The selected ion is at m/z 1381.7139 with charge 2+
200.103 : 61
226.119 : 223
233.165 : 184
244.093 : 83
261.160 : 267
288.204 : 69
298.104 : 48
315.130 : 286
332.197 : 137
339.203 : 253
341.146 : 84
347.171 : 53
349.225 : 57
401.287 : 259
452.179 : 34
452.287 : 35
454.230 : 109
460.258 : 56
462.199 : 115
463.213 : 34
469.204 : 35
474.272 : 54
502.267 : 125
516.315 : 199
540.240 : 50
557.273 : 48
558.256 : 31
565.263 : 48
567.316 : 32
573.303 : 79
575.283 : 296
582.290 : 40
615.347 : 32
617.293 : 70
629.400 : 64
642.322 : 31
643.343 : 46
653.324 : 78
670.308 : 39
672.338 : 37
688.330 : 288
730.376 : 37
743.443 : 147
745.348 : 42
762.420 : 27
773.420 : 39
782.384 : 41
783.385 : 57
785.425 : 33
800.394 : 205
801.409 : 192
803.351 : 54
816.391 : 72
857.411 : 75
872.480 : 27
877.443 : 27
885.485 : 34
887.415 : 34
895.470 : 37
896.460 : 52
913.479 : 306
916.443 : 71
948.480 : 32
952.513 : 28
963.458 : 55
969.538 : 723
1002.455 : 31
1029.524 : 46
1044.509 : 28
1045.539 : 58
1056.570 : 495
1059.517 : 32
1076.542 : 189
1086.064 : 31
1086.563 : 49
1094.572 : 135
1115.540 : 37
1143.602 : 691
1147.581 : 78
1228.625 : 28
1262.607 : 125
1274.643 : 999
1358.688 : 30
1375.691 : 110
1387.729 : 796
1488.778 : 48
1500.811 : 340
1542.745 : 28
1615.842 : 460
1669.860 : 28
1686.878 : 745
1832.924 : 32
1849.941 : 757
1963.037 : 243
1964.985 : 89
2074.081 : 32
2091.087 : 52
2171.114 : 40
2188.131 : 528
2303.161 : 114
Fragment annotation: 1274.643 is y11 | 1387.729 is y12 | 1849.941 is y16 | 1686.878 is y15 | 969.538 is y8 | 1143.602 is y10 | 2188.131 is y19 | 1056.570 is y9 | 1615.842 is y14 | 1500.811 is y13 | 913.479 is b8 | 575.283 is b5 | 688.330 is internal PQLYAD | 315.130 is internal AQD | 261.160 is b2 | 401.287 is y3 | 339.203 is internal PQL | 1963.037 is y17 | 226.119 is internal PQ | 800.394 is b7 | 516.315 is y4 | 801.409 is b7 13C | 1076.542 is b9 | 233.165 is a2 | 743.443 is y6 | 332.197 is b3 | 1094.572 is y19^2 | 1262.607 is b11 | 502.267 is internal PQLY | 462.199 is internal FAQD | 2303.161 is y20 | 1375.691 is b12 | 454.230 is internal DPQL | 341.146 is internal QDP | 244.093 is internal QD | 573.303 is internal PQLYA | 1147.581 is b10 | 288.204 is y2 | 629.400 is y5 | 200.103 is internal AQ | 460.258 is b4 | 347.171 is internal FAQ | 2091.087 is y18 | 896.460 is b8-17 | 1086.563 is y19-17^2 13C | 557.273 is b5-18 | 1488.778 is b13 | 782.384 is b7-18 | 2171.114 is y19-17 | 895.470 is b8-18 | 672.338 is b6 | 469.204 is internal QDPQ | 463.213 is internal LYAD | 885.485 is a8 | 1059.517 is b9-17 | 1832.924 is y16-17 | 558.256 is b5-17 | 1086.064 is y19-17^2 | 952.513 is y8-17 | 1669.860 is y15-17 | 872.480 is y7
Possible sequences: {"LFAQDPQLYADIIMSSPENIDLIR": "very high, 99%"}
PTMs: none
Monoisotopic mass: 2761.3997 Da
Matched intensity: 88%
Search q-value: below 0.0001
From protein: T-protein (tyrA, A0A6L9JUD2)
Position in protein: 295-318
Taxon: Photorhabdus laumondii

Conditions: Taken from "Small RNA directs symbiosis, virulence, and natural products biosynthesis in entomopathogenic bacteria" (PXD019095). The sample under study is from Photorhabdus laumondii. The proteins had been digested by trypsin. The mass spectrometer used for acquisition was Q Exactive.